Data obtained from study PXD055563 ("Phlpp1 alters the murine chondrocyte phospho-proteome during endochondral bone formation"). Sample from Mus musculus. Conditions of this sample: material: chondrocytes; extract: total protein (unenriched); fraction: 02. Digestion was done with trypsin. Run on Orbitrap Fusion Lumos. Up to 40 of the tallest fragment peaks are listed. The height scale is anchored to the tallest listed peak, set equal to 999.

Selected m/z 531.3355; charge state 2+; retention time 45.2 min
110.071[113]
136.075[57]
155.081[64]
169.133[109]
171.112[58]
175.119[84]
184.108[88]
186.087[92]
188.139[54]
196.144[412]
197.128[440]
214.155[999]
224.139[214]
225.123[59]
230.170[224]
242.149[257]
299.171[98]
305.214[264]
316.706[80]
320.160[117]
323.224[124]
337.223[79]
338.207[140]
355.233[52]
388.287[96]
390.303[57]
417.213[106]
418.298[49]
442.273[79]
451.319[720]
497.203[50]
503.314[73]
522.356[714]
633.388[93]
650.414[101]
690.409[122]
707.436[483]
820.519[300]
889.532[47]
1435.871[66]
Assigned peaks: 171.112 is int. LG; 186.087 is int. GQ; 214.155 is a2; 224.139 is b2-H2O; 225.123 is b2-NH3; 242.149 is b2; 299.171 is int. LGQ; 305.214 is cleaved tag; 337.223 is b3-H2O; 338.207 is b3-NH3; 355.233 is b3; 451.319 is y1; 522.356 is y2; 633.388 is y3-NH3; 650.414 is y3; 690.409 is y4-NH3; 707.436 is y4; 820.519 is y5
Suggested sequence: QILGQAK[TMTpro] [very strong, 99%]
Elemental formula: C41[13C]7H85N11[15N]2O13; Calculated monoisotopic mass: 1060.6565 Da; Precursor mass error: -0.1 ppm; Matched intensity: 65%; Bond coverage: 5 of 6; Protein: Cytochrome c oxidase subunit NDUFA4 (Ndufa4, Q62425); Taxon: Mus musculus; Neutral mass: 1060.656 Da; Order not shown by the fragments: Q1-I2